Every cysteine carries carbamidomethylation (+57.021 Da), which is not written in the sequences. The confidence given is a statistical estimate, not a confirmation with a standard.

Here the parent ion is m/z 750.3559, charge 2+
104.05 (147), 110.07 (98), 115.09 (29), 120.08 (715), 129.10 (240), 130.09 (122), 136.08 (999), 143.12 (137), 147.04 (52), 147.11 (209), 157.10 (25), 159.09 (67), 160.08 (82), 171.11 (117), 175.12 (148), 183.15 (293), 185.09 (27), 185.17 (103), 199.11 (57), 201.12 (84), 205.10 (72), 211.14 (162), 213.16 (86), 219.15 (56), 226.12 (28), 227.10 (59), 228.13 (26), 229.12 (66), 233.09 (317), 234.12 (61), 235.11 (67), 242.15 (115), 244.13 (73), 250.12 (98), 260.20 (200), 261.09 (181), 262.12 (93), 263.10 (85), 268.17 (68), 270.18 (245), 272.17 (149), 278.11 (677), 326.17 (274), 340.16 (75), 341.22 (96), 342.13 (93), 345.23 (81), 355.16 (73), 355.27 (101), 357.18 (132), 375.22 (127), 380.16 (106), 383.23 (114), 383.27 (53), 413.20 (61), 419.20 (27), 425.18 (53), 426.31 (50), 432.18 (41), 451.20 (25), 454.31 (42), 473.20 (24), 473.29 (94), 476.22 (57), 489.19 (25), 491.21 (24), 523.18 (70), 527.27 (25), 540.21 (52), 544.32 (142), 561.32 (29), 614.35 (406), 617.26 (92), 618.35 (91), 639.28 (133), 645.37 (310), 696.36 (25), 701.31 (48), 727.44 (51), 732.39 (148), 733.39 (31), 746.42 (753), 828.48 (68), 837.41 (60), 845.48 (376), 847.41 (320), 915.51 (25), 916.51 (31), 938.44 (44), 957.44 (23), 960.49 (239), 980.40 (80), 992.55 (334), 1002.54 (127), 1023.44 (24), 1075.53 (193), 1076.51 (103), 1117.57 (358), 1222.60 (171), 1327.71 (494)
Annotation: 147.11 y1+ +K, 260.20 y2+ +I, 375.22 y3+ +D, 561.32 y5+ +SV, 618.35 y6+ +G, 732.39 y7+ +N, 847.41 y8+ +D, 960.49 y9+ +L, 1075.53 y10+ +D, 1222.60 y11+ +F, 278.11 b2+ +YN, 425.18 b3+ +F, 540.21 b4+ +D, 129.10 y1-H2O+, 130.09 y1-NH3+, 261.09 b2-NH3+, 523.18 b4-NH3+, 250.12 a2+, 226.12 int GSV-H2O, 244.13 int GSV, 491.21 int FDLD, 120.08 immonium F, 136.08 immonium Y
Putative peptide: YNFDLDNGSVDIK
Conf.: 0.99
Elemental formula: C66H98N16O24
Error: +2.2 ppm
Matched intensity: 36%
Backbone bonds with an ion: 10 of 12
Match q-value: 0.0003
From protein: acetate--CoA ligase (NEMVEDRAFT_v1g184779, A7S2B4)
Position in protein: 69-81
Neutral mass: 1498.697 Da
Order not shown by the fragments: Y1-N2, S9-V10

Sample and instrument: Organism of origin: Nematostella vectensis. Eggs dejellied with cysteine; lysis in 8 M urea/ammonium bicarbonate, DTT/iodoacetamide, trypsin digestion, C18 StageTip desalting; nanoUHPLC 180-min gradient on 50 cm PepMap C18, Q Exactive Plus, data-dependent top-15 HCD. Digested with trypsin. Processing: isotope clusters collapsed and converted to charge 1; other peaks left as measured.